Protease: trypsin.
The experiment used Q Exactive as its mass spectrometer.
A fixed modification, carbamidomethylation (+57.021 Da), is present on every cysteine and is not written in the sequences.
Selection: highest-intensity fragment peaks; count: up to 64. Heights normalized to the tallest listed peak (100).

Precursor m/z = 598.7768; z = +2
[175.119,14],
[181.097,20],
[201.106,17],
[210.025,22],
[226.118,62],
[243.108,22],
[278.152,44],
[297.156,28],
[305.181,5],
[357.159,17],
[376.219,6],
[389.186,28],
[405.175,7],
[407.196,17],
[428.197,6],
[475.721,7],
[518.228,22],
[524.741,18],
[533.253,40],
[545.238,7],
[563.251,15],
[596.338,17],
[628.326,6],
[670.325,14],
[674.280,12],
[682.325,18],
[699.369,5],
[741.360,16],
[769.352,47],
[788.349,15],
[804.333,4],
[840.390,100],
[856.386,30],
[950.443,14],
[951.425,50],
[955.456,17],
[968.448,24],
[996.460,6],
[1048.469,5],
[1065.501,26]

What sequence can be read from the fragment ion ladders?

The precursor is at m/z 598.7768, its charge is 2+, and its neutral mass is 1195.539 Da.

y series, reading in from the C-terminus, initial value water plus a proton (19.018):
y2 278.152: +259.134 = maybe K + M; order not shown
y3 407.196: +129.044 = E
y5 682.325: +275.129 = maybe F + Q, or K + M(+15.99); order not shown
y6 769.352: +87.027 = S
y7 840.390: +71.038 = A
y8 968.448: +128.058 = Q
y9 1065.501: +97.053 = P
Delta (MH+ - last y): 131.05 = M

b ladder, starting at 1.007 for a proton, read from the N-terminus:
b ion 357.159: +356.152 = a gap, not read here
b ion 428.197: +71.038 = A

That gives MPQAS(275.129 Da)E(259.134 Da); these steps do not settle the rest.

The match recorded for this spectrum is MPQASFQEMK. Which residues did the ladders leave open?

The gap of 275.129 is FQ, calculated 275.127.
The gap of 259.134 is MK, calculated 259.135.
The whole peptide comes to 1195.537 Da, against 1195.539 measured.

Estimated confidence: 99%
Peak annotations: 840.39 (y7), 226.12 (int. PQ), 951.43 (y8-NH3), 769.35 (y6), 278.15 (y2), 533.25 (y9++), 389.19 (y3-H2O), 297.16 (int. PQA), 1065.50 (y9), 968.45 (y8), 518.23 (y4-NH3), 682.33 (y5), 524.74 (y9-NH3++), 357.16 (b3), 201.11 (a2), 407.20 (y3), 950.44 (y8-H2O), 475.72 (y8-H2O++), 405.18 (int. FQE), 428.20 (b4), 1048.47 (y9-NH3)
Apparently also in the isolation window: KEADAIAVDGGEVYTAGK/3 at m/z 598.64, with 376.22 (y4), 628.33 (b6), 699.37 (b7), 996.46 (y10)